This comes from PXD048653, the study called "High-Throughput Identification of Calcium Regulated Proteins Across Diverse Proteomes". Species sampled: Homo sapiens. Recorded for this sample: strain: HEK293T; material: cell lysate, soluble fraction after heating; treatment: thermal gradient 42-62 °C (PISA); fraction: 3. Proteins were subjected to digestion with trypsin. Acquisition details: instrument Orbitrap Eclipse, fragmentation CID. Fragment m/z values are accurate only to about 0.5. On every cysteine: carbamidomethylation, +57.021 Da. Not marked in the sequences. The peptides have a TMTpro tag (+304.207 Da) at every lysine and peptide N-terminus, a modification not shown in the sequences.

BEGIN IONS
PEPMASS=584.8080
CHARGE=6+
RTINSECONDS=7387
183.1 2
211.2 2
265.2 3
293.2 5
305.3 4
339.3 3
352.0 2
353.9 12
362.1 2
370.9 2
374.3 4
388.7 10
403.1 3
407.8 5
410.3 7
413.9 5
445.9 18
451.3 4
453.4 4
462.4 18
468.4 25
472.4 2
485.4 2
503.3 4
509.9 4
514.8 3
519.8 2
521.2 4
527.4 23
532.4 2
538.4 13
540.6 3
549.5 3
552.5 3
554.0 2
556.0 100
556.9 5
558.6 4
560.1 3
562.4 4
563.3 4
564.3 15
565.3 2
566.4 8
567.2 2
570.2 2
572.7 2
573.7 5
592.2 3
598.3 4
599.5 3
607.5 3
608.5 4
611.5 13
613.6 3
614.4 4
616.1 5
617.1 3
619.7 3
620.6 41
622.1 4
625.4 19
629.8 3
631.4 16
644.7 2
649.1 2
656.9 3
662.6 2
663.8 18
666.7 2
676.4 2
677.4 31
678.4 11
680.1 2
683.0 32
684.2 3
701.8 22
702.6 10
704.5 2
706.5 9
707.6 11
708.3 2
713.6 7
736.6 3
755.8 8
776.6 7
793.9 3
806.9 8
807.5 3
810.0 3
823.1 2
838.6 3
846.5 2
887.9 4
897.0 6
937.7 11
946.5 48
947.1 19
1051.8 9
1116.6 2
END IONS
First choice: TTGIVM[Oxidation]DSGDGVTHTVPIYEGYALPHAILR
Probability: 0.99
Modified residues: oxidation on M6; Calculated mass: 3502.8091 Da; Precursor mass error: -1.4 ppm; Cleavages seen: 12 of 29; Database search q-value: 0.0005; Observed mass: 3502.804 Da
Fragment assignments: y10^2+ at 556.0; b16^2+ at 946.5; y11^2+ at 620.6; b4 at 677.4; y9^2+ at 527.4; y8^2+ at 445.9; b6^2+ at 462.4; b3 at 564.3; y6^2+ at 353.9; b4 iso1 at 678.4; y6 at 706.5; b18^2+ at 1051.8; y14^2+ at 806.9; b5 at 776.6; b3 iso1 at 565.3; y4 at 472.4